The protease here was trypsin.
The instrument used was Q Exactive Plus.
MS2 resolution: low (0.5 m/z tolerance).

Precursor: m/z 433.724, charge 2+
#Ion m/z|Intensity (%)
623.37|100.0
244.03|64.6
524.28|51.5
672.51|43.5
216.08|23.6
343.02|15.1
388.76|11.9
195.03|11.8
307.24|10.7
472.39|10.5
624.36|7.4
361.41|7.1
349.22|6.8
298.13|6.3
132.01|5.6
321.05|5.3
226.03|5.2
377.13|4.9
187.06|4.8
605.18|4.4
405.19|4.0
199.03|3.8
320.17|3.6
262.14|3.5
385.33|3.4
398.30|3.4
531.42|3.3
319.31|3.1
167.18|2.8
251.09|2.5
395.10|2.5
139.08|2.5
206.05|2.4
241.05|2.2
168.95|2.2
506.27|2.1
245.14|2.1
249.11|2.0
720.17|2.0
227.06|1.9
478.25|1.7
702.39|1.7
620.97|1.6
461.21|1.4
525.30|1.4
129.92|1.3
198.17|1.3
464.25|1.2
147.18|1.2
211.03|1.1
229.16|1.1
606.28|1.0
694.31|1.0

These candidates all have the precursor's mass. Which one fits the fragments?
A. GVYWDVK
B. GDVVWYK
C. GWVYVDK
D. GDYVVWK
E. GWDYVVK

Answer: C

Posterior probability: 0.99
Identified fragments: a2 216.08, b2-H2O 226.03, b2 244.03, y2 262.14, b3 343.02, y3 361.41, y4 524.28, y4 isotope 525.30, y5 623.37, y5 isotope 624.36